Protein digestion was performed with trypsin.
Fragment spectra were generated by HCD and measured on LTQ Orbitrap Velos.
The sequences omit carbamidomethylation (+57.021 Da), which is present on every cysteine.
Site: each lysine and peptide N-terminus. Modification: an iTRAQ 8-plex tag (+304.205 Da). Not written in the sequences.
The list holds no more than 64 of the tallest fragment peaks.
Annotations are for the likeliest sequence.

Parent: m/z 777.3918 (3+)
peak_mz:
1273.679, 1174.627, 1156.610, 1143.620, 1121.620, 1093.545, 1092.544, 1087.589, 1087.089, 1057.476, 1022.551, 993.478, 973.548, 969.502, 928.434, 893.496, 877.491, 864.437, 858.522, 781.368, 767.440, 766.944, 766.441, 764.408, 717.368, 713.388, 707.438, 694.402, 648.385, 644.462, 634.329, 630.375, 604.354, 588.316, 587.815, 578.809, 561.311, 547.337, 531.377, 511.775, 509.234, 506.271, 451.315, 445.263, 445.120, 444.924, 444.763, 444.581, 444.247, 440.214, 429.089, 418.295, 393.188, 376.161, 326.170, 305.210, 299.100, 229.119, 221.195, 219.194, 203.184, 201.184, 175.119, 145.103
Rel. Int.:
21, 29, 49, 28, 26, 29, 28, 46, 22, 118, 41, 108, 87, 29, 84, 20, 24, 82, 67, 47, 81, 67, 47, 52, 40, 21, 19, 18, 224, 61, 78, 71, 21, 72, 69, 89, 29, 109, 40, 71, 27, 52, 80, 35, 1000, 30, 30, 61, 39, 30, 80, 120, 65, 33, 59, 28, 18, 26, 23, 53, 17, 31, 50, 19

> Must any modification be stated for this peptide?
Affirmative: oxidation on M12 and dioxidation on W15.

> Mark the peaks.
m/z 175.12: y1
m/z 305.21: intact tag
m/z 326.17: internal-PLD
m/z 376.16: y2-NH3
m/z 393.19: y2
m/z 418.30: b1
m/z 440.21: internal-PLDN
m/z 506.27: y3
m/z 547.34: b2
m/z 630.38: b3-H2O
m/z 634.33: y4
m/z 648.39: b3
m/z 717.37: y5-CH4SO
m/z 781.37: y5
m/z 858.52: b5
m/z 864.44: y6-CH4SO
m/z 928.43: y6
m/z 973.55: b6
m/z 993.48: y7-CH4SO
m/z 1057.48: y7
m/z 1087.59: b7
m/z 1092.54: y8-CH4SO
m/z 1093.55: y8-CH4SO iso1
m/z 1156.61: b8-H2O
m/z 1174.63: b8
m/z 1273.68: b9

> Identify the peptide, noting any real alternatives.
LETPLDNSVEFM[Oxidation]QIW[Dioxidation]R (high)

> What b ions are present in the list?
b1, b2, b3, b5, b6, b7, b8 and b9.

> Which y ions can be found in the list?
y1, y2, y3, y4, y5, y6 and y7.

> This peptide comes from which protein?
Secretagogin (Scgn, Q6R556, Rattus norvegicus), residues 100 to 115.

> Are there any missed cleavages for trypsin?
Missed cleavages: none.